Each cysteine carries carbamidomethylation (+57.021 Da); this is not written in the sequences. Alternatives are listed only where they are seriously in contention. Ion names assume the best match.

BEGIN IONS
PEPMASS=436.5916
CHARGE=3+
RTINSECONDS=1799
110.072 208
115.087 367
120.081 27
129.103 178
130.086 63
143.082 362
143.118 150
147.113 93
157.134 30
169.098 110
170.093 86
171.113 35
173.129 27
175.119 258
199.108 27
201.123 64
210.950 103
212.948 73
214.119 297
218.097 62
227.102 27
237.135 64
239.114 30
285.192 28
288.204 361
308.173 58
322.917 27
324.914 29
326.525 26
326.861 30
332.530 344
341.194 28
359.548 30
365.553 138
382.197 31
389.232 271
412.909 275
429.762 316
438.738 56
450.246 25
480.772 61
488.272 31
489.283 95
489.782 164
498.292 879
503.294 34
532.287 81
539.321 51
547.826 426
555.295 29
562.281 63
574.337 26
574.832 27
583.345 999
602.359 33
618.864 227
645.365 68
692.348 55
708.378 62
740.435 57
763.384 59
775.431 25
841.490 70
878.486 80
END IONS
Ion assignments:
- y1 +R, 175.12
- y2 +L, 288.20
- y7++, 429.76
- y8++ +H, 498.29
- y9++ +V, 547.83
- y9+++, 365.55
- y10++ +A, 583.35
- y10+++, 389.23
- y11++ +A, 618.86
- y11+++, 412.91
- b2 +AA, 143.08
- b3 +A, 214.12
- b5 +VH, 450.25
- y7-NH3, 841.49
- y8-H2O++, 489.28
- y8-NH3++, 489.78
- y10-H2O++, 574.34
- y10-NH3++, 574.83
- a2, 115.09
- internal-AV-CO, 143.12
- internal-AV, 171.11
- internal-VH, 237.14
- internal-HT, 239.11
- internal-AVH, 308.17
- imm. H, 110.07
Proposed peptides:
1) AAAVHTAIRQ(deam)LR (confidence 0.99)
Modified residues: deamidation on Q10; Elemental formula: C56H98N20O16; Bonds covered: 7 of 11; Protein's organism: Homo sapiens; Neutral mass: 1306.753 Da

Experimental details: Material from Homo sapiens was analysed. The proteins had been digested by trypsin. MS2 fragmentation method: HCD.